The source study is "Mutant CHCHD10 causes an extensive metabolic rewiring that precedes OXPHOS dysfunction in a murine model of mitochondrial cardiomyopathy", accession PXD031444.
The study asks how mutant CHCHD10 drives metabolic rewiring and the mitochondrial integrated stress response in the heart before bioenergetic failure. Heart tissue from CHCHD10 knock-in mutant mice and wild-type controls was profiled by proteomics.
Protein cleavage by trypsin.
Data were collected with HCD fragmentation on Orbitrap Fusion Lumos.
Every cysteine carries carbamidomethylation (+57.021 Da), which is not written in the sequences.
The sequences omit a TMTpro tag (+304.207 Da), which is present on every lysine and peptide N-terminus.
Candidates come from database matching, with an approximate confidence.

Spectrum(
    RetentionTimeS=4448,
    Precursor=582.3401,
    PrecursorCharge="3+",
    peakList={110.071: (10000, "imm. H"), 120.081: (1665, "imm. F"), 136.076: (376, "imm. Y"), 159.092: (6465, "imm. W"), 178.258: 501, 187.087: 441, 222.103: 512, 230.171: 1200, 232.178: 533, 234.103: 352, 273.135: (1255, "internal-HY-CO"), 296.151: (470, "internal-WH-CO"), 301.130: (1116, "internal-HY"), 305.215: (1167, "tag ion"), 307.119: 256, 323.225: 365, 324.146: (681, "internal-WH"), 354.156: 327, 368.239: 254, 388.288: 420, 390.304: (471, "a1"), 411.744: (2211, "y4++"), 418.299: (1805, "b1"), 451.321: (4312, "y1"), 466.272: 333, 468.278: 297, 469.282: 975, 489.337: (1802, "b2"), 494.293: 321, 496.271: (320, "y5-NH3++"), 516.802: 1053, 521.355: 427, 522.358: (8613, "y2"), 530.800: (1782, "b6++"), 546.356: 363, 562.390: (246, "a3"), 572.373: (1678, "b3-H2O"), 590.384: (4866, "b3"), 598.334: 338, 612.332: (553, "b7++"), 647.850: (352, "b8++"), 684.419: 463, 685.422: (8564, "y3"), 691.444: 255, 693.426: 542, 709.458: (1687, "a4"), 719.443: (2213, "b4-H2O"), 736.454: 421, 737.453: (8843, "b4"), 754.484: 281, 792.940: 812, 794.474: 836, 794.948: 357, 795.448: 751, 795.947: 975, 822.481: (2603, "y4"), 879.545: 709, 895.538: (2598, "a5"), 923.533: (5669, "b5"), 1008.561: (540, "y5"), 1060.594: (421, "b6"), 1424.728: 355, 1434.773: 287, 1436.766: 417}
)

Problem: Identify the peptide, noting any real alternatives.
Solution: LATFWHYAK (secure)

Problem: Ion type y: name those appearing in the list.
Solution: y1, y2, y3, y4 and y5.

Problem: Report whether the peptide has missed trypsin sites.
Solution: None present.

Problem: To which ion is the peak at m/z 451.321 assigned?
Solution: That's y1 at m/z 451.321, in other words the last residue (K), charge 1+.